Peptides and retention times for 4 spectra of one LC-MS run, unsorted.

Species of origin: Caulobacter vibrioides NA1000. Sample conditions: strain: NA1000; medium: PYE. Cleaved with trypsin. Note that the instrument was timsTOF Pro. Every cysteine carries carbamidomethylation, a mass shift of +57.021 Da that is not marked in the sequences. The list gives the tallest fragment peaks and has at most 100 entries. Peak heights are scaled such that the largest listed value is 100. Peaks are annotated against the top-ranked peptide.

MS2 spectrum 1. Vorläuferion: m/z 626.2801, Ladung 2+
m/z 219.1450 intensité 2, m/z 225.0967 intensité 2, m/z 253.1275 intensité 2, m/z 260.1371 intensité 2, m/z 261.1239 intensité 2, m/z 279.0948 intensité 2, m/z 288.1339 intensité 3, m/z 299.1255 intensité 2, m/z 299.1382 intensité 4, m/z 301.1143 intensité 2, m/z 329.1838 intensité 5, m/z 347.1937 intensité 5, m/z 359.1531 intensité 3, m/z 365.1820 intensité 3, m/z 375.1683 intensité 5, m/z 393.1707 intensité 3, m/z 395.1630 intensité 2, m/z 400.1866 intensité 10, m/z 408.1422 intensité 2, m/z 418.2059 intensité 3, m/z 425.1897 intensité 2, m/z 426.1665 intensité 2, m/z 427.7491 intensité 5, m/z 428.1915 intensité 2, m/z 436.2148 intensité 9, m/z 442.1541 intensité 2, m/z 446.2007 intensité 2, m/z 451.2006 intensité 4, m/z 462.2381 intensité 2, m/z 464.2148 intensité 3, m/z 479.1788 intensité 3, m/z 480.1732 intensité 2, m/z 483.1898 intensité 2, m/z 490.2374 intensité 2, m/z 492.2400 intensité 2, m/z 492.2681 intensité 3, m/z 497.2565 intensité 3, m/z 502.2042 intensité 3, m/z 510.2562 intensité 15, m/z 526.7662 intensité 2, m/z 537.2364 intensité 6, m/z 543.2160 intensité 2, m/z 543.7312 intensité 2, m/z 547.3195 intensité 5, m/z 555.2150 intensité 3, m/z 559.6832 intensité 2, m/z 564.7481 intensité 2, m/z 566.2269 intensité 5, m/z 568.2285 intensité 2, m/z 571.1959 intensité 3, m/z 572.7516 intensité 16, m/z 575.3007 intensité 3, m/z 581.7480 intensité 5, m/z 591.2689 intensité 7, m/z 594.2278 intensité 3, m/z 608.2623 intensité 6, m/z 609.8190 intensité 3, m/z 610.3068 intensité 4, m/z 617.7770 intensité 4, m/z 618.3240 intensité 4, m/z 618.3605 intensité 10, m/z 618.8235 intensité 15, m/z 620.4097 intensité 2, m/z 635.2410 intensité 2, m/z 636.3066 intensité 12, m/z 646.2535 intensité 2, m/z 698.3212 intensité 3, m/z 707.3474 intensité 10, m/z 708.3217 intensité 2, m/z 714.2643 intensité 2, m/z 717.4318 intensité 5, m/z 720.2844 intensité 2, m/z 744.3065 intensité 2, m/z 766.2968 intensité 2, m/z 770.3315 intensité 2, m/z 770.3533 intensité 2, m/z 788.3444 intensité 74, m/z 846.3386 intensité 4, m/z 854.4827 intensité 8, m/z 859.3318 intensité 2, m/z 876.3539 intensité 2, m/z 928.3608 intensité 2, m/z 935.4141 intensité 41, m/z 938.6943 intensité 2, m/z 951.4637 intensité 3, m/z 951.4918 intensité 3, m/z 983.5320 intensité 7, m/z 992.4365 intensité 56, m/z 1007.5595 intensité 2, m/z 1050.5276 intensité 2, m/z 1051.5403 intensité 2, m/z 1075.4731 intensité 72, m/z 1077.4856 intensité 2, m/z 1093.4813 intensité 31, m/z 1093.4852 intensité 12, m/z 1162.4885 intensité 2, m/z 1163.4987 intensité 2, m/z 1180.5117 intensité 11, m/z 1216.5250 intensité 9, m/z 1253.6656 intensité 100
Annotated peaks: 347.1937 y3 | 510.2562 y4 | 788.3444 y6 | 935.4141 y7 | 992.4365 y8 | 1093.4852 y9 | 1180.5117 y10 | 464.2148 b5 | 329.1838 y3-H2O | 608.2623 y5-NH3 | 770.3315 y6-H2O | 1075.4731 y9-H2O | 1163.4987 y10-NH3 | 299.1382 b4-H2O | 446.2007 b5-H2O | 408.1422 DYE internal | 426.1665 FYD internal | 479.1788 DYEA internal | 483.1898 GFYD internal
Suggested sequence: ASTGFYDYEAK (confident, 99%)
RT: 24.9 min

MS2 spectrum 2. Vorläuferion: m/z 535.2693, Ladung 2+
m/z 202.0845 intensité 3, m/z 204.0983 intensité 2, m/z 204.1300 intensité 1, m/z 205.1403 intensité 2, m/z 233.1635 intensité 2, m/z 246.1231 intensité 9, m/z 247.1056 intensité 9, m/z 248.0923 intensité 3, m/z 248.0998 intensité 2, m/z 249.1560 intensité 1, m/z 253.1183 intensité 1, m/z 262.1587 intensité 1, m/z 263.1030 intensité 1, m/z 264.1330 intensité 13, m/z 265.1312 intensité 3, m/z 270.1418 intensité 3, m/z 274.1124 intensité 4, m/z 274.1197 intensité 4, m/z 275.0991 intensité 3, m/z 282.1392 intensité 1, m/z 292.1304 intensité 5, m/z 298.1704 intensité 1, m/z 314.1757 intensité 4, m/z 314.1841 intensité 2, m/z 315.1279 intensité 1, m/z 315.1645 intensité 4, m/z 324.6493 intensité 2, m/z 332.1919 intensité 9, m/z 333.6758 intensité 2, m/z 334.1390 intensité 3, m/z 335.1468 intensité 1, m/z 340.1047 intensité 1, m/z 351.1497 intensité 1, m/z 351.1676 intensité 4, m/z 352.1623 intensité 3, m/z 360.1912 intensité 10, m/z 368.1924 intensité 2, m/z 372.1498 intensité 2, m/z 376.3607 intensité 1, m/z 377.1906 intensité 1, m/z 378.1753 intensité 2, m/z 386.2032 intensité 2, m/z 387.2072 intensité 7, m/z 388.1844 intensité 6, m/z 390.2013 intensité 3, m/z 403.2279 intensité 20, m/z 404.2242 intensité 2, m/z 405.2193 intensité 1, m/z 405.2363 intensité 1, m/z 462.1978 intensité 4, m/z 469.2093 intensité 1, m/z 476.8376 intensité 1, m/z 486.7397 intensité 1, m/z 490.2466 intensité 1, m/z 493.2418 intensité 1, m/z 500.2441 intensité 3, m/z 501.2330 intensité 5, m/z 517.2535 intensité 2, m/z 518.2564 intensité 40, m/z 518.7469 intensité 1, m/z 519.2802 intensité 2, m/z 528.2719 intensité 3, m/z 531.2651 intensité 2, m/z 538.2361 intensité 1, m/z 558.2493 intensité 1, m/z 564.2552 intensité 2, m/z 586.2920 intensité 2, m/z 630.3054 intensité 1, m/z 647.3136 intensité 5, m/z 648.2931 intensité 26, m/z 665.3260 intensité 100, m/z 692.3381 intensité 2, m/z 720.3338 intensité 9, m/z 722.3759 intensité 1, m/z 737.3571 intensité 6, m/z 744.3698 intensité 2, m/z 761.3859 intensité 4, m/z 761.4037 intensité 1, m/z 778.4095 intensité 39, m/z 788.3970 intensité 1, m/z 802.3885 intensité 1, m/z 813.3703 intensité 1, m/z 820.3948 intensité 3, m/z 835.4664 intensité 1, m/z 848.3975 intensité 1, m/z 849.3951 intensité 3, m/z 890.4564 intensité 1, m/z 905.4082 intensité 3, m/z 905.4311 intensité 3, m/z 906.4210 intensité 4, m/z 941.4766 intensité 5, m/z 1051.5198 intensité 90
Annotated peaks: 332.1919 y3 | 403.2279 y4 | 518.2564 y5 | 665.3260 y6 | 778.4095 y7 | 941.4766 y8 | 292.1304 b2 | 405.2193 b3 | 314.1841 y3-H2O | 315.1645 y3-NH3 | 386.2032 y4-NH3 | 500.2441 y5-H2O | 501.2330 y5-NH3 | 647.3136 y6-H2O | 648.2931 y6-NH3 | 324.6493 y6-NH3^2 | 761.3859 y7-NH3 | 274.1197 b2-H2O | 275.0991 b2-NH3 | 387.2072 b3-H2O | 388.1844 b3-NH3 | 720.3338 b6-H2O | 848.3975 b7-H2O | 905.4082 b8-H2O | 264.1330 a2 | 263.1030 FD internal | 315.1279 DAQ internal | 334.1390 FDA internal | 372.1498 DAQG internal | 462.1978 FDAQ internal
Suggested sequence: QYIFDAQGK (confident, 99%)
RT: 26.3 min

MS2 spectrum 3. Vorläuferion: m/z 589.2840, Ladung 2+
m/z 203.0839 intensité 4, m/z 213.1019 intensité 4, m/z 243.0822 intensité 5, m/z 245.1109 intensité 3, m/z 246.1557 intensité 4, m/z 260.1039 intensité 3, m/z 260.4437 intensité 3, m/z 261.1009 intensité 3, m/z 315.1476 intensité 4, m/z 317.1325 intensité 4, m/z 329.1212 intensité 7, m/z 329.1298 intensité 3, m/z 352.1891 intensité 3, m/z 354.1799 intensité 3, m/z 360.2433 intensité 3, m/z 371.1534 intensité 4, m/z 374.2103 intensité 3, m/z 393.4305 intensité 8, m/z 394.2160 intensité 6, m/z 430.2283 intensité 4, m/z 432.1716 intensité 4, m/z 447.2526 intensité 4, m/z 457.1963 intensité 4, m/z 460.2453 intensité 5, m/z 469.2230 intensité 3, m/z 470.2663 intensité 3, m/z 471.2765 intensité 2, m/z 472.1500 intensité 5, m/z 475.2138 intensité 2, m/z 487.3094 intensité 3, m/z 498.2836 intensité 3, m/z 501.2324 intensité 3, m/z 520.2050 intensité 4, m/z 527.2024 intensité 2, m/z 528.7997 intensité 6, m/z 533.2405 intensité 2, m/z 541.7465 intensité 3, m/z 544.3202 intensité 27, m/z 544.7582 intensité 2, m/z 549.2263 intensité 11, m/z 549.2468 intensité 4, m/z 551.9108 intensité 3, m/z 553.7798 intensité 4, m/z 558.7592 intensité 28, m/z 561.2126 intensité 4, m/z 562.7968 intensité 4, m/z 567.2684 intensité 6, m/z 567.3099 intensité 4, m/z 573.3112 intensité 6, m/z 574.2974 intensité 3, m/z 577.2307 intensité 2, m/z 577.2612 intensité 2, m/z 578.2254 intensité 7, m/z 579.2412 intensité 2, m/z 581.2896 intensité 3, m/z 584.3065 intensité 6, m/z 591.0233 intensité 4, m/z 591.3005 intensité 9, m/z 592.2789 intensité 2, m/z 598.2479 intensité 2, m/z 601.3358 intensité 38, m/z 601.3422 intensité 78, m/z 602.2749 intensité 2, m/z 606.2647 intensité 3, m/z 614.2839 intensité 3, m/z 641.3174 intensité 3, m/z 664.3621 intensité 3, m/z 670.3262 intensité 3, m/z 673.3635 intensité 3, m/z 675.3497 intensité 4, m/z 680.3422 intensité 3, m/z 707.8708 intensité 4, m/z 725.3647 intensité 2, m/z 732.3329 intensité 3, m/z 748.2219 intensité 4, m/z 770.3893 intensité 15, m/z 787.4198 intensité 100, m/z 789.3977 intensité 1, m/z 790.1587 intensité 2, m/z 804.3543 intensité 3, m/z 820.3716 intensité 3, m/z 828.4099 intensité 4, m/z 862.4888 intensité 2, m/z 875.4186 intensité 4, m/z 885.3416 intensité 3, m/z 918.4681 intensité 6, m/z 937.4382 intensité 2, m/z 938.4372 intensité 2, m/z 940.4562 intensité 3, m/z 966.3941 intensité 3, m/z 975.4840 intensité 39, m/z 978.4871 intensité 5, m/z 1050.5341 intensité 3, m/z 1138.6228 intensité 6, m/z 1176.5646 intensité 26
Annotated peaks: 246.1557 y2 | 374.2103 y3 | 544.3202 y5 | 601.3422 y6 | 787.4198 y7 | 394.2160 y7^2 | 918.4681 y8 | 975.4840 y9 | 203.0839 b2 | 260.1039 b3 | 577.2307 b5 | 804.3543 b8 | 470.2663 y4-NH3 | 584.3065 y6-NH3 | 770.3893 y7-NH3 | 432.1716 GMWG internal
Suggested sequence: AMGMWGGLQAR (confident, 99%)
RT: 36.3 min

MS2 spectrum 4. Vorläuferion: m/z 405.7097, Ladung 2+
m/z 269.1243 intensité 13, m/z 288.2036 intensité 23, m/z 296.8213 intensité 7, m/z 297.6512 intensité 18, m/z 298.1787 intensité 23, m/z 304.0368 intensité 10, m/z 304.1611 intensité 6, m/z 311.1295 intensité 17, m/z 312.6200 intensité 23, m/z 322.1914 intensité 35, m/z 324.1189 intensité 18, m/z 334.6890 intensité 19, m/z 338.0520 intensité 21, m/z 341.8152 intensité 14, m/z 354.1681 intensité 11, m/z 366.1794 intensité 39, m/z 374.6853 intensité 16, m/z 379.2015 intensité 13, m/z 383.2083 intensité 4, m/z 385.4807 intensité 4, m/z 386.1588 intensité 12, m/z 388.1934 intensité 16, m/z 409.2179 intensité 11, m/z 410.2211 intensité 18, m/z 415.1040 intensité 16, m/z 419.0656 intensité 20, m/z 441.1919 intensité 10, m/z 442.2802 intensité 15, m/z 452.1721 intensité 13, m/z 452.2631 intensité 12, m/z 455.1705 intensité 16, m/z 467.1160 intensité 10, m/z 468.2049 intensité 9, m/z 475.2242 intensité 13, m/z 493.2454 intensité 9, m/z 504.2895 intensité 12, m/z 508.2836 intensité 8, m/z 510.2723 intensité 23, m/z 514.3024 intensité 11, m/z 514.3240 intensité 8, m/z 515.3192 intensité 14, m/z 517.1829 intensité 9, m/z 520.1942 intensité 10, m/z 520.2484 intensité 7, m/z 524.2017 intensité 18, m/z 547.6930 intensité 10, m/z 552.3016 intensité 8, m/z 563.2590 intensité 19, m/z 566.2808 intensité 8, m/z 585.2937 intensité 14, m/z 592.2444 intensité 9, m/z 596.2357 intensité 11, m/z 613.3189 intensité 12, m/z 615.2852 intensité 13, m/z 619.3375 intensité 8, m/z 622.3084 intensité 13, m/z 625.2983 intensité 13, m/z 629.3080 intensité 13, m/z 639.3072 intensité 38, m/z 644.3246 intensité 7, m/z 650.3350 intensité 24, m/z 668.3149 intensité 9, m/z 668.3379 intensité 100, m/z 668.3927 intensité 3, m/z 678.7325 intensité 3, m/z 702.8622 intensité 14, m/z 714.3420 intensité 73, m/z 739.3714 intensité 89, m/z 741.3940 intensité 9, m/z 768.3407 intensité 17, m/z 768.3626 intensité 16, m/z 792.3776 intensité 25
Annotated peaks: 322.1914 y2 | 409.2179 y3 | 510.2723 y4 | 668.3379 y6 | 739.3714 y7 | 493.2454 y4-NH3 | 297.6512 y5-NH3^2 | 650.3350 y6-H2O
Suggested sequence: AAGTTSFR (confident, 98%)
RT: 12.3 min